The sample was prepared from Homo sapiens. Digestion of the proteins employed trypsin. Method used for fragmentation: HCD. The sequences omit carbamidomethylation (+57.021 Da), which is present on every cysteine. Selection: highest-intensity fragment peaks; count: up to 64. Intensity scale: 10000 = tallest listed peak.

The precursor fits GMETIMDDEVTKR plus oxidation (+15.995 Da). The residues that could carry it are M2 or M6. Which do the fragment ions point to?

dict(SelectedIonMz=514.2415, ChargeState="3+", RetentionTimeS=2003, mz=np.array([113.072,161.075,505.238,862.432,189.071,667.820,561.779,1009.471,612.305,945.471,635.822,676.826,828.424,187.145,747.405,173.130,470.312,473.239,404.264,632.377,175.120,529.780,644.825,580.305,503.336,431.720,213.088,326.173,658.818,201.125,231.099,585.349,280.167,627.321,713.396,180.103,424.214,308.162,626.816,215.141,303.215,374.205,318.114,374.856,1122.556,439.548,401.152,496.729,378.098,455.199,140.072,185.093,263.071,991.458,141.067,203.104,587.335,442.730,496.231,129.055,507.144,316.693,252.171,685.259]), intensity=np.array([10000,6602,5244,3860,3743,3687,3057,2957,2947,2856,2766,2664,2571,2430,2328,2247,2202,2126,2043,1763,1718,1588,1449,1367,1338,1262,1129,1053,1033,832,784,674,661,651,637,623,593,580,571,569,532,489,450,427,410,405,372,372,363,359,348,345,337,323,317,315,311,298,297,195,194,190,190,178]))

Placement on M6 fits b2 at 189.071, y8²⁺ at 505.238 and y9²⁺ at 561.779; placement on M2 does not. Modified at M6: GMETIM[+15.9949]DDEVTKR.

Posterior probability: 0.99
What each peak is: 161.08 a2 | 505.24 y8²⁺ | 862.43 y7 | 189.07 b2 | 667.82 y11-H2O²⁺ | 561.78 y9²⁺ | 1009.47 y8 | 612.31 y10²⁺ | 945.47 y8-CH4SO | 676.83 y11²⁺ | 187.15 TI-CO internal | 747.41 y6 | 173.13 VT-CO internal | 473.24 y8-CH4SO²⁺ | 404.26 y3 | 632.38 y5 | 175.12 y1 | 529.78 y9-CH4SO²⁺ | 644.83 y11-CH4SO²⁺ | 580.31 y10-CH4SO²⁺ | 503.34 y4 | 431.72 y7²⁺ | 213.09 ET-H2O internal | 201.13 VT internal | 231.10 ET internal | 215.14 TI internal | 303.22 y2 | 374.21 y6²⁺ | 318.11 b3 | 1122.56 y9 | 401.15 b4-H2O | 496.73 y8-NH3²⁺ | 378.10 M[+15.9949]DD internal | 263.07 M[+15.9949]D internal | 991.46 y8-H2O | 203.10 ET-CO internal | 496.23 y8-H2O²⁺ | 507.14 M[+15.9949]DDE internal | 316.69 y5²⁺ | 252.17 y4²⁺